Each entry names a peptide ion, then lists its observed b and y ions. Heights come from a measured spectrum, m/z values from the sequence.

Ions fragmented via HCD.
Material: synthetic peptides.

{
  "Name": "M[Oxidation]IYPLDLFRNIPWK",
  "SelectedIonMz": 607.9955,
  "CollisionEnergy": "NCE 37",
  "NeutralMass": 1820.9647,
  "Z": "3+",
  "Mz": [430.245, 261.127, 699.898, 147.113, 333.192, 424.190, 1188.652, 1073.625, 1301.736, 537.316, 781.430, 960.541, 651.372, 594.830, 813.473, 1398.789, 543.329, 657.372],
  "y": [100, 54, 54, 41, 39, 28, 28, 17, 17, 15, 15, 15, 13, 9, 7, 7, 4, 4],
  "ion": ["y3", "b2", "y11^2+", "y1", "y2", "b3", "y9", "y8", "y10", "y8^2+", "y12^2+", "y7", "y10^2+", "y9^2+", "y6", "y11", "y4", "y5"]
}

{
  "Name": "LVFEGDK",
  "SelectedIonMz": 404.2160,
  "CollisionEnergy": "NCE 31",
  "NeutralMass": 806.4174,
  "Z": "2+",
  "Mz": [595.272, 319.161, 448.204, 694.341, 213.160, 147.113, 262.140, 298.140],
  "y": [100, 65, 24, 21, 19, 18, 15, 2],
  "ion": ["y5", "y3", "y4", "y6", "b2", "y1", "y2", "y5^2+"]
}

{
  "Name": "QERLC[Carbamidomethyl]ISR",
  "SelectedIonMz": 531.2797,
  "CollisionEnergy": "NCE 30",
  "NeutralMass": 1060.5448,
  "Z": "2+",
  "Mz": [175.119, 402.729, 535.266, 648.350, 887.440, 262.151, 800.408, 687.324, 375.235, 414.210, 467.250, 344.166],
  "y": [100, 86, 63, 54, 54, 32, 30, 27, 25, 15, 15, 6],
  "ion": ["y1", "y6^2+", "y4", "y5", "b7", "y2", "b6", "b5", "y3", "b3", "y7^2+", "b5^2+"]
}